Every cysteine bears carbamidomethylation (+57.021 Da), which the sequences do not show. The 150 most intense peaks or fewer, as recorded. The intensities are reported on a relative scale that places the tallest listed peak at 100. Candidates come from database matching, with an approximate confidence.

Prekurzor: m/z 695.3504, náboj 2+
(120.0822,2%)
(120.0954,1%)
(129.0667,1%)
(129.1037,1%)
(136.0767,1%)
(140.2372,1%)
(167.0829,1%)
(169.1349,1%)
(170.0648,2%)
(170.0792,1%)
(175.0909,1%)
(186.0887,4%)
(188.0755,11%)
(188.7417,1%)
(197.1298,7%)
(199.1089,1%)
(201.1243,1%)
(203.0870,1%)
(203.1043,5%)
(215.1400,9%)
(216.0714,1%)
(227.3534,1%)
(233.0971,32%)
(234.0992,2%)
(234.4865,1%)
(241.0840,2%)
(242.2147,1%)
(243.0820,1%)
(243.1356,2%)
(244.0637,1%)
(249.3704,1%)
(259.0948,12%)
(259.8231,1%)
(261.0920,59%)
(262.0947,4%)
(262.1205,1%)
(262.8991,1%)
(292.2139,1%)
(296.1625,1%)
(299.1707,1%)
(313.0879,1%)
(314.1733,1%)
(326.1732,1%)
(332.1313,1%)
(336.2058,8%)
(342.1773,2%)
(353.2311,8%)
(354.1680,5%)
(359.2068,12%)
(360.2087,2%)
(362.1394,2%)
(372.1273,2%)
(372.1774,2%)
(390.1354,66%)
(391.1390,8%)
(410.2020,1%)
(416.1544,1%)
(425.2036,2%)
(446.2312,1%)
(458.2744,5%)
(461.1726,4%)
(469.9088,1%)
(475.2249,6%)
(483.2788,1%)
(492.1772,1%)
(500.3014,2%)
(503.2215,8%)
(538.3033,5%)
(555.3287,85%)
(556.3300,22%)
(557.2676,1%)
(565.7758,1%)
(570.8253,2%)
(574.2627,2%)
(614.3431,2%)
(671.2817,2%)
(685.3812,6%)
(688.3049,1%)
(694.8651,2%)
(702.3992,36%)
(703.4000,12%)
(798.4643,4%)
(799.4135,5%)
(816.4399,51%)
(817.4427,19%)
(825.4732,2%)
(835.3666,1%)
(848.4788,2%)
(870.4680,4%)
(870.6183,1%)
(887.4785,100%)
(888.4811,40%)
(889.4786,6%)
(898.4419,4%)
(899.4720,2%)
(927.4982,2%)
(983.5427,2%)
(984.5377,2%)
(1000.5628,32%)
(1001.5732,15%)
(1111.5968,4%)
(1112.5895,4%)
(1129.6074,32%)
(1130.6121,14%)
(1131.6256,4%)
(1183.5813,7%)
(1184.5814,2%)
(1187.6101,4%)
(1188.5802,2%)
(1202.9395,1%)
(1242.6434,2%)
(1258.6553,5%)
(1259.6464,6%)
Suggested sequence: MEEIANFPVRPS
Reliability: 99%
Theoretical neutral mass: 1388.6758 Da
Error: +7.5 ppm
Intensity explained: 86%
Precursor neutral mass: 1388.686 Da
Stretches of unproven order: P11-S12
Annotation: y2 (203.1043); y3 (359.2068); y4 (458.2744); y5 (555.3287); y6 (702.3992); y7 (816.4399); y8 (887.4785); y9 (1000.5628); y10 (1129.6074); y11 (1258.6553); b2 (261.0920); b3 (390.1354); b4 (503.2215); b5 (574.2627); b6 (688.3049); b7 (835.3666); y3-NH3 (342.1773); y5-NH3 (538.3033); y7-NH3 (799.4135); y9-NH3 (983.5427); y10-H2O (1111.5968); y10-NH3 (1112.5895); b2-H2O (243.0820); b3-H2O (372.1273); b6-NH3 (671.2817); a2 (233.0971); a3 (362.1394); a4 (475.2249); int(PV-CO) (169.1349); int(AN) (186.0887); int(PV) (197.1298); int(EI-CO) (215.1400); int(EE-H2O) (241.0840); int(EI) (243.1356); int(EE) (259.0948); int(NF) (262.1205); int(EIA-H2O) (296.1625); int(IAN) (299.1707); int(EIA) (314.1733); int(PVR) (353.2311); int(EEI-H2O) (354.1680); int(EEI) (372.1774); int(FPVR) (500.3014); Imm-F (120.0822); a2 13C (234.0992); b2 13C (262.0947); y3 13C (360.2087); b3 13C (391.1390); y5 13C (556.3300); y6 13C (703.4000); y7 13C (817.4427); y8 13C (888.4811); y8 13C2 (889.4786); y9-NH3 13C (984.5377); y9 13C (1001.5732); y10 13C (1130.6121)

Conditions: This sample is of Homo sapiens origin. Fragmentation method: HCD.